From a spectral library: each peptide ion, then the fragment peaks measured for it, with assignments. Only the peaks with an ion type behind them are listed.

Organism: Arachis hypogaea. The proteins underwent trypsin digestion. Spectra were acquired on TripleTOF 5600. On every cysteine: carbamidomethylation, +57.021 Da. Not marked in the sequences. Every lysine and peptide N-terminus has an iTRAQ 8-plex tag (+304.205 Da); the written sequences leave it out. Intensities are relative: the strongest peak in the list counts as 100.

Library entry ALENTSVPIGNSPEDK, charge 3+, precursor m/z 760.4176
268.166=20 = internal PIG
305.211=22 = cleaved tag
342.128=10 = internal PED
376.250=100 = b1
382.208=11 = internal PIGN
451.315=50 = y1
461.346=16 = a2
469.244=13 = internal PIGNS
489.337=27 = b2
566.336=14 = y2
590.384=13 = a3
618.371=68 = b3
630.851=10 = y9++
677.375=8 = y3-H2O
695.392=19 = y3
732.414=25 = b4
792.443=23 = y4
815.453=10 = b5-H2O
833.474=24 = b5
879.459=14 = y5
902.487=13 = b6-H2O
920.500=35 = b6
1001.545=22 = b7-H2O
1019.578=40 = b7
1050.546=18 = y7
1243.644=10 = y9-NH3
1260.693=10 = y9
Posterior probability: 99%

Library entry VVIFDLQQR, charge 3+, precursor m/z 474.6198
101.071=2 = Q immonium
158.094=9 = y1-NH3
175.122=17 = y1
229.120=2 = internal DL
242.152=5 = internal LQ
286.158=9 = y2-NH3
303.183=11 = y2
305.215=18 = cleaved tag
376.288=14 = a1
404.283=100 = b1
413.229=1 = y3-H2O
414.204=3 = y3-NH3
431.237=9 = y3
503.353=51 = b2
527.297=3 = y4-NH3
544.317=30 = y4
588.436=2 = a3
616.433=9 = b3
641.352=1 = y5-H2O
642.337=3 = y5-NH3
659.352=32 = y5
788.413=1 = y6-H2O
806.424=26 = y6
878.537=3 = b5
919.511=5 = y7
Posterior probability: 99%

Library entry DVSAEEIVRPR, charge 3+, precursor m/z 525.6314
175.119=55 = y1
255.143=21 = y2-NH3
272.173=26 = y2
305.211=61 = cleaved tag
369.260=11 = internal IVR
385.241=27 = y6++
411.253=36 = y3-NH3
417.165=14 = internal SAEE
420.238=100 = b1
428.265=11 = y3
491.310=22 = a2
498.300=13 = internal EIVR
510.314=47 = y4-NH3
527.337=19 = y4
578.321=26 = y10++
588.329=26 = b3-H2O
640.427=13 = y5
677.372=24 = b4
778.431=13 = a5
806.420=16 = b5
898.518=10 = y7
935.463=21 = b6
952.528=13 = y8-NH3
1039.559=14 = y9-NH3
1056.568=16 = y9
Posterior probability: 99%

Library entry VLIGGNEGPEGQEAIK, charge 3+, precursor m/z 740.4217
376.286=18 = a1
404.276=100 = b1
451.311=93 = y1
564.395=46 = y2
602.453=22 = a3
630.453=61 = b3
635.443=39 = y3
687.476=21 = b4
764.479=31 = y4
858.534=15 = b6
892.550=15 = y5
987.573=13 = b7
1044.607=23 = b8
Posterior probability: 99%